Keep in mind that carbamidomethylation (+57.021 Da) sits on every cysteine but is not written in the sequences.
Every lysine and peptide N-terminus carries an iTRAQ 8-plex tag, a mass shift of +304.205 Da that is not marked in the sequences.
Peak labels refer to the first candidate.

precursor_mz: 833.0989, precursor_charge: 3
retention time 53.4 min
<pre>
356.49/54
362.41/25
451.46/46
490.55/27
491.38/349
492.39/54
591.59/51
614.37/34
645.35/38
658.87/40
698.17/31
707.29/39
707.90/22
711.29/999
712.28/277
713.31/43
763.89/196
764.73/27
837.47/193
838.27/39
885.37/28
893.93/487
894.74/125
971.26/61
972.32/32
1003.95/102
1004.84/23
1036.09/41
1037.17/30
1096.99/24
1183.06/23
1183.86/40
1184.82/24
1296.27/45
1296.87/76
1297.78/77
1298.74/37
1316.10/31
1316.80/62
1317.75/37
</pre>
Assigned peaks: [(451.46, "y1 +K"), (614.37, "y2 +Y"), (711.29, "y3 +P"), (356.49, "y3(2+)"), (591.59, "y7(2+)"), (1003.95, "y15(2+)"), (362.41, "b1 +G"), (491.38, "b2 +E"), (645.35, "b4 +PG"), (1316.80, "b10"), (658.87, "b10(2+)"), (707.29, "b11(2+) +P"), (763.89, "b12(2+) +L"), (837.47, "b13(2+) +F"), (893.93, "b14(2+) +L"), (492.39, "b2 isotope"), (712.28, "y3 isotope"), (1317.75, "b10 isotope")]
Ranking: {"GEPGPPDCDSPLFLPYK": 0.99}
Modified residues: only the fixed ones
Monoisotopic mass: 2496.2820 Da
Error: -2.9 ppm
Bond coverage: 10 of 16
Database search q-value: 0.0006
From protein: Ribosome-binding protein 1 (Rrbp1, F1M853)
Location: 685-701

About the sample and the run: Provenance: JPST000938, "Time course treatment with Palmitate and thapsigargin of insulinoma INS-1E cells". The sample derives from Rattus rattus. Protease for the digest: trypsin. The instrument was LTQ Orbitrap Velos, and the fragmentation method was CID. Fragment m/z values are accurate only to about 0.5.